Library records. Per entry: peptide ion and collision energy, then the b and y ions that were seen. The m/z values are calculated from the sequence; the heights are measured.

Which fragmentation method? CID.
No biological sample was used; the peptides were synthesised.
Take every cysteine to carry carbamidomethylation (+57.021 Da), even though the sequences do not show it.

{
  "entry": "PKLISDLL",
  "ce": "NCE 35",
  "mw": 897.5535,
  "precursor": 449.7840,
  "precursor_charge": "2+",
  "mz": [132.102, 226.155, 245.186, 270.181, 327.695, 339.239, 360.213, 384.237, 401.258, 539.355, 560.329, 654.382, 673.413, 767.466, 801.508],
  "intensity": [9, 10, 22, 3, 11, 15, 3, 100, 3, 10, 4, 39, 6, 64, 4],
  "assignment": ["y1+", "b2+", "y2+", "b5++", "b6++", "b3+", "y3+", "b7++", "y7++", "b5+", "y5+", "b6+", "y6+", "b7+", "y7+"]
}

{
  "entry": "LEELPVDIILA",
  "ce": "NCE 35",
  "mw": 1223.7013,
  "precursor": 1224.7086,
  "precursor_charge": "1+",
  "mz": [372.177, 485.261, 681.382, 740.455, 796.409, 853.539, 909.493, 982.582, 1022.577, 1135.661],
  "intensity": [1, 1, 4, 15, 15, 4, 47, 3, 100, 64],
  "assignment": ["b3+", "b4+", "b6+", "y7+", "b7+", "y8+", "b8+", "y9+", "b9+", "b10+"]
}

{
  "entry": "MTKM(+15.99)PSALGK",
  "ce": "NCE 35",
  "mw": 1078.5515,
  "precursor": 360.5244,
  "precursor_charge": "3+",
  "mz": [147.113, 204.134, 233.095, 254.617, 286.674, 303.143, 317.218, 346.659, 382.177, 388.255, 424.239, 438.720, 467.230, 475.287, 508.226, 572.340, 719.376],
  "intensity": [1, 2, 7, 3, 4, 1, 7, 9, 1, 9, 50, 1, 3, 100, 2, 5, 4],
  "assignment": ["y1+", "y2+", "b2+", "b4++", "y6++", "b5++", "y3+", "b6++", "b7++", "y4+", "y8++", "b8++", "b9++", "y5+", "b4+", "y6+", "y7+"]
}

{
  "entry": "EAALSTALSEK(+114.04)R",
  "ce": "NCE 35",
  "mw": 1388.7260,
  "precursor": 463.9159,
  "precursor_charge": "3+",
  "mz": [317.169, 373.711, 409.230, 417.257, 503.270, 559.812, 595.330, 633.331, 746.416],
  "intensity": [7, 5, 3, 1, 100, 7, 7, 3, 1],
  "assignment": ["y4++", "y5++", "y6++", "y2+", "y8++", "y9++", "y10++", "y4+", "y5+"]
}

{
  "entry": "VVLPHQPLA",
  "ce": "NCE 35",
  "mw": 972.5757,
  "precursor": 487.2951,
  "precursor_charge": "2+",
  "mz": [199.144, 283.158, 300.192, 312.228, 386.229, 388.227, 409.281, 437.761, 442.771, 546.340, 565.309, 662.362, 674.398, 771.451, 775.446, 874.515, 884.535],
  "intensity": [58, 2, 10, 26, 7, 72, 7, 9, 82, 2, 4, 86, 10, 4, 100, 7, 2],
  "assignment": ["b2+", "y5++", "y3+", "b3+", "b7++", "y7++", "b4+", "y8++", "b8++", "b5+", "y5+", "y6+", "b6+", "b7+", "y7+", "y8+", "b8+"]
}

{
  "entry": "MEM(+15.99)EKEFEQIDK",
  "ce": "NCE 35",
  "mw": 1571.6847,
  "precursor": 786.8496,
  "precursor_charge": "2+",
  "mz": [261.090, 262.140, 375.224, 390.200, 397.657, 408.126, 454.722, 471.191, 503.282, 518.769, 535.712, 537.168, 583.290, 599.741, 632.325, 656.808, 665.263, 713.797, 721.329, 779.393, 794.306, 908.436, 941.374, 1036.531, 1070.417, 1165.573, 1198.475, 1311.560, 1312.609, 1426.587, 1441.651],
  "intensity": [6, 13, 12, 3, 1, 11, 2, 2, 27, 5, 3, 14, 3, 6, 15, 100, 7, 6, 18, 33, 5, 58, 12, 38, 30, 20, 13, 22, 16, 27, 1],
  "assignment": ["b2+", "y2+", "y3+", "y6++", "b6++", "b3+", "y7++", "b7++", "y4+", "y8++", "b8++", "b4+", "y9++", "b9++", "y5+", "y10++", "b5+", "b11++", "y11++", "y6+", "b6+", "y7+", "b7+", "y8+", "b8+", "y9+", "b9+", "b10+", "y10+", "b11+", "y11+"]
}

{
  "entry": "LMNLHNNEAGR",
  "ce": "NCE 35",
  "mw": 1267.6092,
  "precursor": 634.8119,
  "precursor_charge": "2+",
  "mz": [232.140, 245.132, 303.178, 359.175, 399.186, 432.220, 455.728, 472.259, 483.727, 512.750, 519.245, 546.263, 547.756, 578.270, 609.318, 660.306, 723.361, 797.365, 837.404, 910.449, 966.446, 1024.492, 1037.483, 1094.505],
  "intensity": [3, 9, 15, 29, 20, 5, 9, 6, 1, 64, 2, 18, 3, 28, 28, 66, 10, 100, 4, 18, 13, 23, 6, 3],
  "assignment": ["y2+", "b2+", "y3+", "b3+", "y7++", "y4+", "y8++", "b4+", "b8++", "y9++", "b9++", "y5+", "b10++", "y10++", "b5+", "y6+", "b6+", "y7+", "b7+", "y8+", "b8+", "y9+", "b9+", "b10+"]
}

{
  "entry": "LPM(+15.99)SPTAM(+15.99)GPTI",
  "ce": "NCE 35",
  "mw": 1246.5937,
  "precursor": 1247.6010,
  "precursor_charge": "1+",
  "mz": [387.224, 445.212, 534.259, 542.264, 605.296, 643.312, 706.344, 714.349, 803.397, 861.384, 890.429, 918.406, 1015.459, 1037.464, 1116.506, 1134.517],
  "intensity": [2, 2, 13, 2, 11, 12, 3, 30, 100, 46, 55, 21, 2, 35, 28, 40],
  "assignment": ["y4+", "b4+", "y5+", "b5+", "y6+", "b6+", "y7+", "b7+", "y8+", "b8+", "y9+", "b9+", "b10+", "y10+", "b11+", "y11+"]
}

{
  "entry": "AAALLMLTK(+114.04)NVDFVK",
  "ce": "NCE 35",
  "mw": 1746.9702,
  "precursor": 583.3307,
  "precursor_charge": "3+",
  "mz": [214.119, 246.181, 327.203, 393.250, 440.287, 482.267, 508.277, 514.302, 532.790, 571.327, 589.332, 607.345, 620.858, 654.853, 678.371, 684.411, 711.395, 721.388, 767.937, 785.459, 801.440, 803.455, 838.974, 963.526, 1027.597, 1064.573],
  "intensity": [8, 2, 11, 4, 11, 26, 12, 6, 34, 16, 4, 5, 4, 43, 1, 10, 73, 15, 33, 6, 2, 100, 13, 1, 1, 1],
  "assignment": ["b3+", "y2+", "b4+", "y3+", "b5+", "y7++", "y4+", "b9++", "y8++", "b6+", "y9++", "y5+", "b11++", "y10++", "b12++", "b7+", "y11++", "y6+", "y12++", "b8+", "b14++", "y13++", "y14++", "y7+", "b9+", "y8+"]
}

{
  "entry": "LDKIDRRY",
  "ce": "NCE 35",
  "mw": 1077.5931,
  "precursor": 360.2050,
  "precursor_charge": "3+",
  "mz": [182.081, 229.118, 247.645, 305.159, 425.748, 449.267, 483.262, 494.283, 585.324],
  "intensity": [19, 12, 37, 4, 76, 70, 100, 4, 9],
  "assignment": ["y1+", "b2+", "y3++", "y4++", "y6++", "b7++", "y7++", "y3+", "b5+"]
}

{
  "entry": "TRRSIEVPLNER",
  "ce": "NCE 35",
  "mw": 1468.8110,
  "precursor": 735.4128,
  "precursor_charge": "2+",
  "mz": [258.156, 304.162, 372.212, 414.257, 418.204, 583.836, 606.838, 614.373, 628.341, 648.357, 684.889, 727.410, 743.416, 842.484, 856.452, 969.536, 1056.568, 1166.664, 1212.670, 1295.707],
  "intensity": [4, 4, 13, 11, 2, 4, 42, 7, 20, 40, 7, 100, 11, 7, 4, 7, 38, 33, 9, 60],
  "assignment": ["b2+", "y2+", "b6++", "b3+", "y3+", "b10++", "y10++", "b5+", "y5+", "b11++", "y11++", "y6+", "b6+", "b7+", "y7+", "y8+", "y9+", "b10+", "y10+", "b11+"]
}

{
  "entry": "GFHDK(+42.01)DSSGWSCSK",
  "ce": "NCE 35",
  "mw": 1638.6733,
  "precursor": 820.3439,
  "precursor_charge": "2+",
  "mz": [342.156, 394.175, 457.183, 481.208, 592.256, 627.289, 649.770, 667.287, 703.775, 718.299, 724.308, 742.315, 747.291, 791.833, 811.340, 829.348, 898.372, 916.380, 973.401, 1013.399, 1159.480, 1183.505, 1246.512, 1298.532, 1406.543, 1435.591, 1493.575],
  "intensity": [9, 7, 10, 24, 1, 16, 2, 6, 2, 100, 18, 29, 10, 4, 53, 4, 43, 6, 6, 31, 29, 26, 8, 41, 7, 2, 4],
  "assignment": ["b3+", "y3+", "b4+", "y4+", "y10++", "b5+", "y11++", "y5+", "b12++", "y12++", "y6+", "b6+", "b13++", "y13++", "y7+", "b7+", "y8+", "b8+", "b9+", "y9+", "b10+", "y10+", "b11+", "y11+", "b12+", "y12+", "b13+"]
}